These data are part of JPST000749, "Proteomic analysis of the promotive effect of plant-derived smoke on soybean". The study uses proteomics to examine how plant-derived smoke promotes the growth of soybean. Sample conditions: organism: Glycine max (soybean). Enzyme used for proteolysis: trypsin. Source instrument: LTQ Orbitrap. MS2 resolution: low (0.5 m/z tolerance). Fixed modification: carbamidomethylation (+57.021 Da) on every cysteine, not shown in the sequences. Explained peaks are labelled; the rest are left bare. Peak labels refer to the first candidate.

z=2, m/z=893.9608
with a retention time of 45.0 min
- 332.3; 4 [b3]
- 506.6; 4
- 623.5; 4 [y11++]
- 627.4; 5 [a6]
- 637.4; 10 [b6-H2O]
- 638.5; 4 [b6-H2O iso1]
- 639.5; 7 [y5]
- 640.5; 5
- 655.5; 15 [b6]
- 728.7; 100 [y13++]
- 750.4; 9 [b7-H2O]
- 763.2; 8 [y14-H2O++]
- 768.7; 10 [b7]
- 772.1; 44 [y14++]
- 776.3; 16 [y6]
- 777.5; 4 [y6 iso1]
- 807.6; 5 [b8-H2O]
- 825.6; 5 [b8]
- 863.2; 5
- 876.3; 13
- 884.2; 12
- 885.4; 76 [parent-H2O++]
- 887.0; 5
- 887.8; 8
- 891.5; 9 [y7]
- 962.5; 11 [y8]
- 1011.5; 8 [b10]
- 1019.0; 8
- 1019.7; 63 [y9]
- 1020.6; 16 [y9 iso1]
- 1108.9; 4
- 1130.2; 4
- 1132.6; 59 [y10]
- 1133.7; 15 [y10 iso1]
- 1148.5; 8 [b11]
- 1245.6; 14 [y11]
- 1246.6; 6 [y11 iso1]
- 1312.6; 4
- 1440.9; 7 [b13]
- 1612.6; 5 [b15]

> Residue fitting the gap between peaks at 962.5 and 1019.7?
The gap amounts to 57.2; the matching residue is glycine (G) at residue mass 57.0.

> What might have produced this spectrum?
MLSPLILGADHYETAR [99%]

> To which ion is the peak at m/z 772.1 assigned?
The signal at m/z 772.1 corresponds to y14++, namely the last 14 residues (SPLILGADHYETAR), charge 2+.

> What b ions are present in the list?
b3, b6, b7, b8, b10, b11, b13 and b15.

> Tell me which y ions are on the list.
y5, y6, y7, y8, y9, y10, y11, y13 and y14.